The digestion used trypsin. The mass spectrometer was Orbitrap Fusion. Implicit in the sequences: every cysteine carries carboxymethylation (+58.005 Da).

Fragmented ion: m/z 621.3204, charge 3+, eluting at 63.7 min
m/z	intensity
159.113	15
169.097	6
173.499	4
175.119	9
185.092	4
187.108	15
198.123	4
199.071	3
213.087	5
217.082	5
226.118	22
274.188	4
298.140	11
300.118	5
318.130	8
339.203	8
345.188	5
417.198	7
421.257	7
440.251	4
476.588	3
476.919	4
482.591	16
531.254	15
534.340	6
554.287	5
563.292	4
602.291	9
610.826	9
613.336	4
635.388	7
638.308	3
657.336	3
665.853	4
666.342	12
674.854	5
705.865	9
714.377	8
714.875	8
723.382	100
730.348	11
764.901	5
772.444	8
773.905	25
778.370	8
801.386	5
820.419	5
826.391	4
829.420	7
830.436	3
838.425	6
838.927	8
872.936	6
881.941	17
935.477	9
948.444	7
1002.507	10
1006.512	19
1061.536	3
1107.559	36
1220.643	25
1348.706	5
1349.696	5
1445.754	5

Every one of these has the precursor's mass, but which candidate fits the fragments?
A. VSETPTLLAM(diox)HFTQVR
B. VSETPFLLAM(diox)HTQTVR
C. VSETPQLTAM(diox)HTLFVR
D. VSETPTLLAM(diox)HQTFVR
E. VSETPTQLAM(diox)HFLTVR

C, that is, VSETPQLTAM(diox)HTLFVR.

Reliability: 90%
Explained peaks: a2+ at 159.113, b2-H2O+ at 169.097, y1+ at 175.119, b2+ at 187.108, int. PQ-CO at 198.123, int. SE-H2O at 199.071, int. SE at 217.082, int. PQ at 226.118, y2+ at 274.188, b3-H2O+ at 298.140, int. SET-H2O at 300.118, int. SET at 318.130, int. PQL at 339.203, b4+ at 417.198, y3+ at 421.257, int. TPQL at 440.251, y4+ at 534.340, y9++ at 554.287, y10++ at 610.826, y5+ at 635.388, y11-H2O++ at 665.853, y11-NH3++ at 666.342, y11++ at 674.854, y12-H2O++ at 714.377, y12-NH3++ at 714.875, y12++ at 723.382, y13-H2O++ at 764.901, y6+ at 772.444, y13++ at 773.905, y14-H2O++ at 829.420, y14++ at 838.425, y14++ isotope at 838.927, y15-H2O++ at 872.936, y15++ at 881.941, y7+ at 935.477, y8+ at 1006.512, y9+ at 1107.559, y10+ at 1220.643, y11+ at 1348.706, y12+ at 1445.754